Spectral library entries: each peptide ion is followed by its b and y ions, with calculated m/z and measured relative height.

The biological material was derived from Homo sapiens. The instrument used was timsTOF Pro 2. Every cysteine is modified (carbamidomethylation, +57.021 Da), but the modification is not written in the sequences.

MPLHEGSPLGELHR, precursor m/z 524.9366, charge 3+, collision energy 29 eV
* 312.178/42.6 = y2
* 376.673/60.3 = b7²⁺
* 411.235/12.3 = y7²⁺
* 425.200/9.4 = b8²⁺
* 425.262/45.5 = y3
* 479.243/8.2 = b4
* 547.783/48.8 = y10²⁺
* 554.305/26.2 = y4
* 608.286/34.4 = b5
* 611.326/100.0 = y5
* 616.313/55.3 = y11²⁺
* 665.308/57.8 = b6
* 721.381/38.9 = y13²⁺
* 724.410/60.3 = y6
* 752.340/89.7 = b7
* 821.463/20.5 = y7
* 908.495/20.9 = y8
* 965.516/25.8 = y9
* 1019.498/54.9 = b10
* 1094.559/34.4 = y10

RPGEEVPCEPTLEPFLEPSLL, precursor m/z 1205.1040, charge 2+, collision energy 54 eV
* 429.271/73.8 = y4
* 440.225/69.2 = b4
* 558.313/47.7 = y5
* 668.336/87.7 = b6
* 915.519/37.7 = y8
* 1054.462/100.0 = b9
* 1365.647/40.8 = b12
* 1494.689/40.8 = b13

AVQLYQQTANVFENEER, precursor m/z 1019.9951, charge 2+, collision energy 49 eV
* 299.171/100.0 = b3
* 304.162/86.9 = y2
* 412.255/73.8 = b4
* 676.290/85.3 = y5
* 703.377/69.7 = b6
* 823.358/59.8 = y6
* 922.427/63.1 = y7
* 932.484/9.0 = b8
* 1003.521/41.8 = b9
* 1107.506/14.8 = y9
* 1208.554/100.0 = y10
* 1216.632/18.8 = b11
* 1336.613/84.4 = y11
* 1464.671/55.8 = y12

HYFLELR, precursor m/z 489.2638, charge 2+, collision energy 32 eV
* 288.203/73.3 = y2
* 301.130/55.5 = b2
* 448.198/77.2 = b3
* 530.330/29.2 = y4
* 561.282/39.1 = b4
* 677.398/100.0 = y5
* 690.325/34.2 = b5
* 840.461/91.6 = y6

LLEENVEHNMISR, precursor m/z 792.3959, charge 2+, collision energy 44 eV
* 356.218/71.3 = b3
* 375.235/70.7 = y3
* 485.261/5.0 = b4
* 506.276/37.6 = y4
* 599.304/72.4 = b5
* 620.318/100.0 = y5
* 698.372/33.2 = b6
* 757.377/70.7 = y6
* 827.415/39.2 = b7
* 886.420/58.5 = y7
* 964.473/41.4 = b8
* 985.488/36.5 = y8
* 1078.516/27.6 = b9
* 1099.531/61.9 = y9
* 1228.574/71.8 = y10
* 1357.616/27.1 = y11

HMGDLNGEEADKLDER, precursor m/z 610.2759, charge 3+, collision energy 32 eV
* 304.162/10.9 = y2
* 363.155/54.4 = b7²⁺
* 441.155/60.1 = b4
* 532.273/73.0 = y4
* 552.762/72.0 = y9²⁺
* 554.239/50.8 = b5
* 581.273/28.0 = y10²⁺
* 660.367/56.5 = y5
* 668.282/62.2 = b6
* 725.304/35.2 = b7
* 763.333/41.5 = b14²⁺
* 775.394/94.3 = y6
* 780.860/50.2 = y14²⁺
* 846.432/38.9 = y7
* 975.474/47.1 = y8
* 983.389/100.0 = b9
* 1104.517/48.7 = y9

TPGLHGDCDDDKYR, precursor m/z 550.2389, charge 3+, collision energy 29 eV
* 253.640/33.9 = b5²⁺
* 291.156/30.1 = y4²⁺
* 338.182/12.2 = y2
* 369.213/14.7 = b4
* 466.277/44.2 = y3
* 486.198/54.2 = y7²⁺
* 506.272/14.1 = b5
* 534.706/41.1 = b10²⁺
* 563.294/33.5 = b6
* 572.222/61.8 = y9²⁺
* 581.304/30.1 = y4
* 640.752/100.0 = y10²⁺
* 678.321/38.2 = b7
* 696.331/40.1 = y5
* 697.294/42.6 = y11²⁺
* 725.804/71.5 = y12²⁺
* 774.331/90.6 = y13²⁺
* 811.358/36.4 = y6
* 953.378/14.4 = b9
* 971.389/17.6 = y7
* 1068.405/7.5 = b10
* 1086.416/16.9 = y8
* 1143.437/23.8 = y9
* 1280.496/14.1 = y10

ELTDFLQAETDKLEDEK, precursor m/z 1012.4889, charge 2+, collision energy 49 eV
* 459.209/59.4 = b4
* 606.277/100.0 = b5
* 719.361/89.8 = b6
* 761.404/75.0 = y6
* 876.431/49.2 = y7
* 918.457/61.7 = b8
* 977.479/51.6 = y8
* 1047.499/90.6 = b9
* 1106.521/64.1 = y9
* 1177.558/66.4 = y10
* 1305.617/61.7 = y11
* 1391.669/82.8 = b12
* 1418.701/60.2 = y12
* 1565.769/80.5 = y13

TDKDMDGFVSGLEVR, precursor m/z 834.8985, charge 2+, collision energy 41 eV
* 274.187/94.9 = y2
* 460.204/100.0 = b4
* 573.336/87.8 = y5
* 591.244/87.8 = b5
* 660.367/93.6 = y6
* 706.271/67.3 = b6
* 759.436/64.7 = y7
* 763.293/58.3 = b7
* 906.504/16.7 = y8
* 963.526/74.4 = y9
* 1009.430/58.3 = b9
* 1078.553/44.9 = y10
* 1096.462/45.5 = b10
* 1153.483/34.0 = b11
* 1209.593/32.1 = y11
* 1324.620/55.1 = y12

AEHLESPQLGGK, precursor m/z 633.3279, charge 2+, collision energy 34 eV
* 338.146/64.8 = b3
* 374.240/75.1 = y4
* 451.230/39.4 = b4
* 502.298/22.1 = y5
* 580.273/77.0 = b5
* 599.351/53.5 = y6
* 667.305/46.0 = b6
* 686.383/58.7 = y7
* 764.357/33.8 = b7
* 815.426/100.0 = y8
* 892.416/34.3 = b8
* 928.510/39.9 = y9
* 1005.500/18.8 = b9
* 1062.521/33.3 = b10
* 1065.569/23.9 = y10
* 1119.543/37.1 = b11

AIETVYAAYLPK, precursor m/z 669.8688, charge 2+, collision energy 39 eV
* 244.166/64.2 = y2
* 520.313/100.0 = y4
* 591.350/28.3 = y5
* 662.387/78.3 = y6
* 825.451/88.7 = y7
* 924.519/69.8 = y8
* 1025.567/88.7 = y9
* 1095.572/61.3 = b10
* 1154.609/50.9 = y10

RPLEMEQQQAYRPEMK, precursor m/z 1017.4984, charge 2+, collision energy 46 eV
* 756.371/59.0 = b6
* 823.413/63.3 = y6
* 884.429/32.3 = b7
* 1022.509/24.2 = y8
* 1278.626/100.0 = y10

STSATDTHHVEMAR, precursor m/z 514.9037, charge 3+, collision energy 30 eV
* 371.687/62.9 = y6²⁺
* 377.197/38.5 = y3
* 440.216/35.5 = y7²⁺
* 490.740/38.0 = y8²⁺
* 506.239/33.7 = y4
* 598.777/72.9 = y10²⁺
* 605.308/54.2 = y5
* 634.296/38.0 = y11²⁺
* 677.812/37.4 = y12²⁺
* 728.336/48.5 = y13²⁺
* 742.366/100.0 = y6
* 879.425/25.6 = y7
* 1095.500/26.5 = y9

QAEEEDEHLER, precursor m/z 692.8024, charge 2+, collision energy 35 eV
* 304.162/67.4 = y2
* 417.246/94.7 = y3
* 458.188/44.4 = b4
* 554.305/98.8 = y4
* 683.347/100.0 = y5
* 702.258/70.4 = b6
* 798.374/53.3 = y6
* 831.300/43.2 = b7
* 927.417/47.3 = y7
* 968.359/47.3 = b8
* 1056.459/39.6 = y8
* 1185.502/38.5 = y9
* 1256.539/27.2 = y10